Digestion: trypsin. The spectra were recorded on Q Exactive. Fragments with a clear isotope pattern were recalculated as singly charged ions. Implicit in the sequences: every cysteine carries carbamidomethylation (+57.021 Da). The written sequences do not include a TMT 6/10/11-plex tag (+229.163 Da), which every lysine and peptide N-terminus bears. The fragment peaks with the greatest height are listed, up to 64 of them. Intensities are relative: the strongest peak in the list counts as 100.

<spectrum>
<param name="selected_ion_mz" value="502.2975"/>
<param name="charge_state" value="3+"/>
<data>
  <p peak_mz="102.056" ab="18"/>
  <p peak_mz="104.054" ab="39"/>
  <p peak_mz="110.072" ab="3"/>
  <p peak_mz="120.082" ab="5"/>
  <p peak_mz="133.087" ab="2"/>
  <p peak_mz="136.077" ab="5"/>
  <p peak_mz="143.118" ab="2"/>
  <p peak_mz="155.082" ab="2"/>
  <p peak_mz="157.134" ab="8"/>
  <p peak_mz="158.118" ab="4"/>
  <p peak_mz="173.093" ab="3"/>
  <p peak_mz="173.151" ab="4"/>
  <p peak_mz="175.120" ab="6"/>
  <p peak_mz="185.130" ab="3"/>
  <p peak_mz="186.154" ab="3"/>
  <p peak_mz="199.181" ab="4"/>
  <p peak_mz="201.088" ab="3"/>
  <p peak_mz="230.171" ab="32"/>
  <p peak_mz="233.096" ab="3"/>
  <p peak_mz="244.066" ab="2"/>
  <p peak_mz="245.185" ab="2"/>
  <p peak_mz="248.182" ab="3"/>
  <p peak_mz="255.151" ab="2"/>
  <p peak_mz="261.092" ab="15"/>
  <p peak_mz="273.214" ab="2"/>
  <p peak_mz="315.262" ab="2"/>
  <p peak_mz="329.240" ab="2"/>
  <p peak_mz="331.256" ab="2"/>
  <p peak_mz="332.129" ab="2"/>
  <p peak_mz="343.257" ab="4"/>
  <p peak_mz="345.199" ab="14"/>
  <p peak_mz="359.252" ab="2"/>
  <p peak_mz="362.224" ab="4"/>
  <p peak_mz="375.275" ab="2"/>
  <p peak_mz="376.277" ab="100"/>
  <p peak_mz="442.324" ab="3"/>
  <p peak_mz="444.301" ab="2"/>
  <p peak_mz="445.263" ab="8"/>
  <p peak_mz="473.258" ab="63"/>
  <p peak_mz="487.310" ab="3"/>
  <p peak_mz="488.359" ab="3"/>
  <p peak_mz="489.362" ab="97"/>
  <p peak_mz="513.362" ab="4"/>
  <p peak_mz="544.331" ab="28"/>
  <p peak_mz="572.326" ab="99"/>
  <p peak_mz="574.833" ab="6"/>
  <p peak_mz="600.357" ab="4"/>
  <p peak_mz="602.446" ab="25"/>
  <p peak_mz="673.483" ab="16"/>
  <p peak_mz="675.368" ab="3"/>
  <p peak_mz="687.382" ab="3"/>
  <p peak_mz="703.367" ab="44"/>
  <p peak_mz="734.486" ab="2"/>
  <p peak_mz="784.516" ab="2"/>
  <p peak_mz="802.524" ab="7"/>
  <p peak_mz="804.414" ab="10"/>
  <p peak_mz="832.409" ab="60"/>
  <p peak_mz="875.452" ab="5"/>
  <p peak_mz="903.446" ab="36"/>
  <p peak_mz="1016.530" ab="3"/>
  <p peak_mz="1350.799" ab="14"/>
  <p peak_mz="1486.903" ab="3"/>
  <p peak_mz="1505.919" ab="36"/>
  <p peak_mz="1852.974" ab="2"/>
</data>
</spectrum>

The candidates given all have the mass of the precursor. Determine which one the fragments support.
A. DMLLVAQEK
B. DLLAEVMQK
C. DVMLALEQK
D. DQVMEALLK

The answer is D.

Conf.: firm, 99%
Fragment ions: 376.277 [y1], 489.362 [y2], 245.185 [y2++], 602.446 [y3], 673.483 [y4], 802.524 [y5], 345.199 [b1], 473.258 [b2], 572.326 [b3], 703.367 [b4], 832.409 [b5], 903.446 [b6], 1016.530 [b7], 359.252 [y1-NH3], 784.516 [y5-H2O], 445.263 [a2], 544.331 [a3], 675.368 [a4], 804.414 [a5], 875.452 [a6], 157.134 [internal-AL-CO], 173.093 [internal-EA-CO], 185.130 [internal-AL], 201.088 [internal-EA], 233.096 [internal-ME-CO], 261.092 [internal-ME], 332.129 [internal-MEA], 102.056 [E immonium], 104.054 [M immonium], 230.171 [intact tag]